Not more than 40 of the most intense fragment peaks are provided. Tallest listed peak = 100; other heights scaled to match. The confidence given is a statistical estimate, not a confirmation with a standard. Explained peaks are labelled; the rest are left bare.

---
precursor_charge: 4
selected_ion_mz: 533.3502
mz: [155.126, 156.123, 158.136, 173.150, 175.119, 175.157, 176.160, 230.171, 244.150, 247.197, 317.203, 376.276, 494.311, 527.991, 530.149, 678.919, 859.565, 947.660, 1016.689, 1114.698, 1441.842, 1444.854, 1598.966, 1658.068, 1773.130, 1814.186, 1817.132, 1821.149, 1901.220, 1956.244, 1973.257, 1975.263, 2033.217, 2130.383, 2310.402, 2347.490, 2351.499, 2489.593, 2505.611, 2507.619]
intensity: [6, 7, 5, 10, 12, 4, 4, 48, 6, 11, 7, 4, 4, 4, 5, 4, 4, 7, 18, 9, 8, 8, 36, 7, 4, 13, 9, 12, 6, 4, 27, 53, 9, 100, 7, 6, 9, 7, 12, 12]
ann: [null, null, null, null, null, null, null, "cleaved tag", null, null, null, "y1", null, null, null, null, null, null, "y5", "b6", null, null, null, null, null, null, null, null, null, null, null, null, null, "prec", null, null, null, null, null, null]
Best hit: SPSQK(tmt)K(tmt)PVSK(tmt)K(tmt) 45%

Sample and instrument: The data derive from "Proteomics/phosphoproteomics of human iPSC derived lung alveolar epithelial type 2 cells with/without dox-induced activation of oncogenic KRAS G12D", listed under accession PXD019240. The sample material stems from Homo sapiens. Sample details: strain: iPSC line with NKX2-1 GFP and SFTPC tdTomato reporters; material: iPSC-derived alveolar epithelial type 2 cells; genotype: doxycycline-inducible KRAS G12D in AAVS1; extract: phosphopeptide enrichment; tmt mix: doxycycline vs vehicle. Proteins were cut into peptides with trypsin. Which instrument? Q Exactive HF-X. Charge deconvolution was applied to those fragments whose charge was readable.